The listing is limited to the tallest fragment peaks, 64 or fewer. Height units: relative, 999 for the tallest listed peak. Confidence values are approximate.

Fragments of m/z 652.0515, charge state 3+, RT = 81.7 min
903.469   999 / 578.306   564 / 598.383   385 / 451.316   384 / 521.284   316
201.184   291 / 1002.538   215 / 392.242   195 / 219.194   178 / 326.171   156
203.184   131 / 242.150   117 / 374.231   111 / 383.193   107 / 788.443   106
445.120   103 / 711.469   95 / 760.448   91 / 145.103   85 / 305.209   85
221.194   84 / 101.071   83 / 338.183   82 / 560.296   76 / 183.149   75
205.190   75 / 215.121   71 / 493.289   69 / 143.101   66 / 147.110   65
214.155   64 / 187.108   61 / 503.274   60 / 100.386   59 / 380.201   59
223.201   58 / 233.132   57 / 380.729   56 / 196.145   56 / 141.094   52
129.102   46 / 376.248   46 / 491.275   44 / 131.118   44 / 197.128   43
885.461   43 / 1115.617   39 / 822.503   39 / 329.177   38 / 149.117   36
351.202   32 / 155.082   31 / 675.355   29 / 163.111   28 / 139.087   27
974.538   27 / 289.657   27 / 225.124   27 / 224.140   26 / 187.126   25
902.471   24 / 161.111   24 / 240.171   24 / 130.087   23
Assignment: (itraq8)-SEGPIDVLQIFK(itraq8) [99%]
Modifications: an iTRAQ 8-plex tag on the N-terminus and an iTRAQ 8-plex tag on K12
Molecular formula: C76[13C]14H148N20[15N]2O25
Theoretical neutral mass: 1953.1396 Da
Cleavages seen: 11 of 11
Neutral mass: 1953.133 Da
Stretches of unproven order: none
What each peak is:
b6: 903.469
b3: 578.306
y2: 598.383
y1: 451.316
b2: 521.284
b7: 1002.538
b1: 392.242
PID internal: 326.171
LQ internal: 242.150
GPID internal: 383.193
b5: 788.443
y3: 711.469
a5: 760.448
tag ion: 305.209
Q immonium: 101.071
b3-H2O: 560.296
a2: 493.289
LQ-CO internal: 214.155
b2-H2O: 503.274
b6-H2O: 885.461
b8: 1115.617
y4-NH3: 822.503
GP internal: 155.082
b4: 675.355
a7: 974.538

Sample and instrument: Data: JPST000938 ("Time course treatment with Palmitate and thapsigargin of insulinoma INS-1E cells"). This one is from Rattus rattus. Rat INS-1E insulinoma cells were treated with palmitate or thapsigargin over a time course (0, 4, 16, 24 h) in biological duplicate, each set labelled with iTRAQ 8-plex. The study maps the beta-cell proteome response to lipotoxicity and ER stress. Experimental condition: material: INS-1E insulinoma cells; strain: INS-1E. Protein digestion was performed with trypsin. Mass spectrometer: LTQ Orbitrap Velos. Fragmentation method: HCD.